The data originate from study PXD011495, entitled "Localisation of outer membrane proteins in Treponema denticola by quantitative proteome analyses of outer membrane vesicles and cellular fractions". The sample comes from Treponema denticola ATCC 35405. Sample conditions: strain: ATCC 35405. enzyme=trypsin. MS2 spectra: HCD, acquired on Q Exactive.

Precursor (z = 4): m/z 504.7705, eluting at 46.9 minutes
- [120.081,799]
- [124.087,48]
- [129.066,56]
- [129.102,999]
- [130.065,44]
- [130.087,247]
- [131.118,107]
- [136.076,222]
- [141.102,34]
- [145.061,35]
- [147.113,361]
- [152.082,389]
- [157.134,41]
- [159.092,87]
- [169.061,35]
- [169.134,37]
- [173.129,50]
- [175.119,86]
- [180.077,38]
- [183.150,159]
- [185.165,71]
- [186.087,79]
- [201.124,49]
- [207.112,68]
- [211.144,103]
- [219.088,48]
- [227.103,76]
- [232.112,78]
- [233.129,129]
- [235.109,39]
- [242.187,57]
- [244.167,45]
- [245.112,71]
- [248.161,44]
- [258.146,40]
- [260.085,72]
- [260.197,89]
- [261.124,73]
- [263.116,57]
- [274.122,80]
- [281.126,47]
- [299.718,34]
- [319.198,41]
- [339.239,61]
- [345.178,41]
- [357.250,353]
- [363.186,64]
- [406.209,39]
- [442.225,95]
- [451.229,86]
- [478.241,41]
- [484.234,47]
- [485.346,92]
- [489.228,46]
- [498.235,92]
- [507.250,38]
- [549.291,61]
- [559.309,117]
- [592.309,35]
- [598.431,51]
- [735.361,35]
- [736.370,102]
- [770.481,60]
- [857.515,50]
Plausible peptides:
1. [+42.0106]-HTSKPYAGQFSGDIKPLK	good
PTMs: acetylation on the N-terminus
Molecular formula: C92H142N24O27
Error: +2.6 ppm
Share of listed intensity explained: 70%
Bond coverage: 9 of 17
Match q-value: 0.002
Protein match: Large ribosomal subunit protein uL3 (rplC, Q73PN1)
Residues: 59-76
Order not fixed by the main ion series: S3-F10, G12-D13
Peak assignments:
120.081: immonium F
129.066: int(AG)
129.102: y1-H2O
130.087: y1-NH3
136.076: immonium Y
145.061: int(SG)
147.113: y1
152.082: a1
180.077: b1
183.150: int(PL-CO)
186.087: int(GQ)
207.112: int(YA-CO)
211.144: int(PL)
233.129: int(PY-CO)
235.109: int(YA)
242.187: y2-H2O
260.197: y2
261.124: int(PY)
263.116: b2-H2O
281.126: b2
299.718: y5^2
339.239: y3-H2O
357.250: y3
478.241: b4-H2O
485.346: y4
498.235: b9-NH3^2
598.431: y5
770.481: y7
857.515: y8